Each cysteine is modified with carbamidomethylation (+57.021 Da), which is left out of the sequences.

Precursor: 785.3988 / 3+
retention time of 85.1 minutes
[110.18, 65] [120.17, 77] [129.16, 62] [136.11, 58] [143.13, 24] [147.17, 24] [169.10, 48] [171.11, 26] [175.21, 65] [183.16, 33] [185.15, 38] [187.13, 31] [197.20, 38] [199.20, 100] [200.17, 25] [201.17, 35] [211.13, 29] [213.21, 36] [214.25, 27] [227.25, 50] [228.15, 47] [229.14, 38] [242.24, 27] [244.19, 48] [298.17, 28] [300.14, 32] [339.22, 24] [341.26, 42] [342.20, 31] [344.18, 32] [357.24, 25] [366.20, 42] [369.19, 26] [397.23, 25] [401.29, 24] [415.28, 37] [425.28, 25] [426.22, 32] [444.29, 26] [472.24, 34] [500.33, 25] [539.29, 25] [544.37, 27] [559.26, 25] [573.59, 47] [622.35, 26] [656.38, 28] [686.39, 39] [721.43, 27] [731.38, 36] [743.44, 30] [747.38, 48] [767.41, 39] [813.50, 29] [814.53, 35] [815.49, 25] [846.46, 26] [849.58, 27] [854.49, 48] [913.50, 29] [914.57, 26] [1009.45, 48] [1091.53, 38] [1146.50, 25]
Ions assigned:
| m/z | ion |
|---|---|
| 175.21 | y1 +R |
| 731.38 | y5 |
| 846.46 | y6 +D |
| 1009.45 | y7 +Y |
| 1146.50 | y8 +H |
| 743.44 | y11^2+ +EPL |
| 244.19 | b2 +KD |
| 357.24 | b3 +L |
| 472.24 | b4 +D |
| 656.38 | b6 +AI |
| 339.22 | b3-18 |
| 539.29 | b10-18^2+ |
| 444.29 | a4 |
| 110.18 | immonium H |
| 136.11 | immonium Y |
Candidate peptides:
1) KDLDAIVNEPLHYDWEQLR (confidence 0.99)
Formula: C106H160N28O33; Precursor mass error: +1.8 ppm; Bonds covered: 10 of 18; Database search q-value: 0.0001; Measured neutral mass: 2353.175 Da; Residues whose order the peaks leave open: K1-D2, A5-I6, V7-N8, E9-L11, W15-L18

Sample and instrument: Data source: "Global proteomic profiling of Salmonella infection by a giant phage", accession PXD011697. Species of origin: Salmonella phage SPN3US. Experimental condition: material: cells; medium: M9CA medium with glucose. Proteins were cut into peptides with trypsin. Instrument of acquisition: Orbitrap Fusion Lumos. The fragment scans are low resolution (about ±0.5 m/z).